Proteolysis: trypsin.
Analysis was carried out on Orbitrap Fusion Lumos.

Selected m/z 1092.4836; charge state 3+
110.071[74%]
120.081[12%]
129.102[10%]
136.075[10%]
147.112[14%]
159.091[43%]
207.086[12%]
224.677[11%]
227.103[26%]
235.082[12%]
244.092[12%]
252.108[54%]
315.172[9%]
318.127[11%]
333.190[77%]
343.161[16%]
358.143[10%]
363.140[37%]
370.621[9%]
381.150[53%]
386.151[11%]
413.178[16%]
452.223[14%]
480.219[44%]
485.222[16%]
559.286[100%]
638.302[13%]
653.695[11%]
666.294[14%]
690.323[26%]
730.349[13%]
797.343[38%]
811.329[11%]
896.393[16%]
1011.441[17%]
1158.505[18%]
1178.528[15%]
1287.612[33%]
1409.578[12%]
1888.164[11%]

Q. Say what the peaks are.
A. y1 = 147.11, y2 = 333.19, y4 = 559.29, y5 = 690.32, y10 = 1287.61, b2 = 252.11, b3 = 381.15, b4 = 480.22, b5 = 666.29, b6 = 797.34, b7 = 896.39, b8 = 1011.44, b9 = 1158.51, y1-H2O = 129.10, b2-NH3 = 235.08, b3-H2O = 363.14, a4 = 452.22, a5 = 638.30, int(PE) = 227.10, int(NE) = 244.09, int(WM) = 318.13, int(NEV) = 343.16, int(MPE) = 358.14, int(PEW) = 413.18, immonium H = 110.07, immonium F = 120.08, immonium Y = 136.08, immonium W = 159.09

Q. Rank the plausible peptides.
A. {"HNEVWMVDFYSPWC(+57.02)HPC(+57.02)QVLMPEWK": "almost certain, 99%"}

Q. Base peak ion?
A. The ion y4 gives the peak at m/z 559.286; it corresponds to the last 4 residues (PEWK), charge 1+.

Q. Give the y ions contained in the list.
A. y1, y2, y4, y5 and y10.

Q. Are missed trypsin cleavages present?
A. The peptide contains none.

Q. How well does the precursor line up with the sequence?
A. Against the calculated m/z of 1092.4835, the error is +0.1 ppm.